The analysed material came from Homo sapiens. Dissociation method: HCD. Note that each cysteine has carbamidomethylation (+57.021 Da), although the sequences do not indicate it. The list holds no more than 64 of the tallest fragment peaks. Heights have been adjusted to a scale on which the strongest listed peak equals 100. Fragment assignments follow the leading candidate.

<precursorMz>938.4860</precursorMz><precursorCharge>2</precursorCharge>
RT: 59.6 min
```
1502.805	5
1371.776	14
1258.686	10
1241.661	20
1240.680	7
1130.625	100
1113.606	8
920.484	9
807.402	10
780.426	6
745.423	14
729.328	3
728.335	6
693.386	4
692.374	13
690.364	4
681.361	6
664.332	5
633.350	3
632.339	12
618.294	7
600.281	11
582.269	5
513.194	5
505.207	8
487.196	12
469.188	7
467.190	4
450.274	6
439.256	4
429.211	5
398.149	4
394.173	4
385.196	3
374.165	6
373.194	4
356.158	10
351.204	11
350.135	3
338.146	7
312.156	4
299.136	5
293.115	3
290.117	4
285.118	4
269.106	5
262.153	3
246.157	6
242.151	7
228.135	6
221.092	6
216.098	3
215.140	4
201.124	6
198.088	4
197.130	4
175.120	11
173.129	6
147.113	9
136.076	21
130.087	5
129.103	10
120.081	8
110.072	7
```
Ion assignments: 147.113 = y1 +K, 351.204 = y3 +GF, 450.274 = y4 +V, 692.374 = y6 +NQ, 807.402 = y7 +D, 920.484 = y8 +L, 1130.625 = y10 +PL, 1258.686 = y11 +Q, 1371.776 = y12 +L, 1502.805 = y13 +M, 216.098 = b3 +GSA, 374.165 = b5 +SA, 505.207 = b6 +M, 618.294 = b7 +L, 129.103 = y1-18, 130.087 = y1-17, 1113.606 = y10-17, 1240.680 = y11-18, 1241.661 = y11-17, 198.088 = b3-18, 285.118 = b4-18, 356.158 = b5-18, 487.196 = b6-18, 600.281 = b7-18, 728.335 = b8-18, 729.328 = b8-17, 228.135 = internal QV, 242.151 = internal LQ, 290.117 = internal SAM, 373.194 = internal MLQ, 439.256 = internal PLLD, 681.361 = internal PLLDNQ, 120.081 = immonium F
Plausible peptides: {"GSASAMLQPLLDNQVGFK": 0.99}
Molecular formula: C82H134N22O26S
Calculated mass: 1874.9560 Da
Precursor mass error: +0.8 ppm
Share of listed intensity explained: 65%
Backbone bonds with an ion: 11 of 17
Protein: Proteasome subunit beta type-1 (PSMB1, P20618)